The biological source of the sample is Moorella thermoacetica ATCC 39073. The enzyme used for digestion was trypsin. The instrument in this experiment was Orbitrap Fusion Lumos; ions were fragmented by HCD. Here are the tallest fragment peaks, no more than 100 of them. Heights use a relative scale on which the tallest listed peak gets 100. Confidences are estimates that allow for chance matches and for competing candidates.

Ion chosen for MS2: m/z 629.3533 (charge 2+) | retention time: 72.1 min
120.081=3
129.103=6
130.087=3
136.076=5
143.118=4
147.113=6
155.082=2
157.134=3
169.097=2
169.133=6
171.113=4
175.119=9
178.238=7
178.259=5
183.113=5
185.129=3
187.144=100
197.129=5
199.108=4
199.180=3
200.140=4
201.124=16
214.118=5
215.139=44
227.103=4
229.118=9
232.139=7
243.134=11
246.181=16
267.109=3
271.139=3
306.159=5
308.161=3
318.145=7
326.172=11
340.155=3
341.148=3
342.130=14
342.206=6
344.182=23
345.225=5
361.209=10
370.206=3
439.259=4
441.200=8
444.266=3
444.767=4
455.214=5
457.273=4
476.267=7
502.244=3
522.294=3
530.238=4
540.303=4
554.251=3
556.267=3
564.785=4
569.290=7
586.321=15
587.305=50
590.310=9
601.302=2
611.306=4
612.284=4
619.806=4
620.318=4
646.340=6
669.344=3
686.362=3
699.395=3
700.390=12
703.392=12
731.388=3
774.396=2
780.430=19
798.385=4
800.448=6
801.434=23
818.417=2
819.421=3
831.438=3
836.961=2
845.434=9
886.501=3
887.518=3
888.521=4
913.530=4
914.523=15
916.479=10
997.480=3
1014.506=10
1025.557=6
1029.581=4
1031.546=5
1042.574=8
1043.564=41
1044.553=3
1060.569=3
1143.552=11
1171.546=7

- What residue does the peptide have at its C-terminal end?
  K (lysine).

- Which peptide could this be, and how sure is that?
  TIELTLPEN(deam)VK (99%)

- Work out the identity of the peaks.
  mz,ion
147.113,y1
246.181,y2
361.209,y3
587.305,y5
700.390,y6
801.434,y7
914.523,y8
1043.564,y9
215.139,b2
344.182,b3
129.103,y1-H2O
130.087,y1-NH3
569.290,y5-H2O
1025.557,y9-H2O
197.129,b2-H2O
326.172,b3-H2O
439.259,b4-H2O
540.303,b5-H2O
187.144,a2
199.108,internal-PE-CO
227.103,internal-PE
243.134,internal-IE
342.130,internal-PEN(deam)
441.200,internal-PEN(deam)V
455.214,internal-LPEN(deam)

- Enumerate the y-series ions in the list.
  y1, y2, y3, y5, y6, y7, y8 and y9.

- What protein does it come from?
  Copper amine oxidase-like protein (Moth_2343, Q2RG10), residues 359 to 369.